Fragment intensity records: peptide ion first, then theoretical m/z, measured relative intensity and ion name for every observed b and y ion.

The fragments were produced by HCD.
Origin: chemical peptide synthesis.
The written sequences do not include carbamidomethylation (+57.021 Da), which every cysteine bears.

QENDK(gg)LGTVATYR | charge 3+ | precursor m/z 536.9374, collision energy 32
175.1190 12 y1
255.6372 1 y4²⁺
258.1085 5 b2
305.1714 3 y5²⁺
338.1823 6 y2
421.7038 1 b6²⁺
439.2299 28 y3
487.1783 5 b4
500.7383 1 b8²⁺
510.2671 100 y4
561.8170 2 y9²⁺
609.3355 41 y5
619.3304 2 y10²⁺
710.3832 22 y6
729.3162 3 b5
767.4046 66 y7
842.4003 2 b6
880.4887 10 y8

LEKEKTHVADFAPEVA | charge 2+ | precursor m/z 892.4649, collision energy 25
415.2187 83 y4
486.2558 14 y5
500.2715 3 b4
633.3243 3 y6
649.8406 3 b11²⁺
685.3591 24 b12²⁺
733.8856 7 b13²⁺
771.4016 7 y14²⁺
798.4069 66 b14²⁺
847.9410 100 b15²⁺
866.4730 7 b7
965.5414 14 b8
1036.5786 7 b9
1151.6055 10 b10
1298.6740 10 b11
1369.7111 59 b12

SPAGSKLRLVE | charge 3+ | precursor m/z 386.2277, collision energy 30
148.0604 46 y1
185.0921 19 b2
247.1288 6 y2
256.1292 3 b3
313.1506 5 b4
379.2502 8 y6²⁺
422.7662 11 y7²⁺
451.2769 34 y8²⁺
455.7771 4 b9²⁺
486.7955 100 y9²⁺
516.3140 18 y4
535.3218 36 y10²⁺
629.3981 37 y5
757.4930 9 y6
844.5251 6 y7
901.5466 19 y8
972.5837 9 y9

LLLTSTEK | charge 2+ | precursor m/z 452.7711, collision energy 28
147.1128 3 y1
227.1754 76 b2
276.1554 5 y2
339.6871 5 y6²⁺
340.2595 3 b3
377.2031 5 y3
396.2291 2 y7²⁺
464.2351 10 y4
565.2828 30 y5
678.3668 100 y6
791.4509 18 y7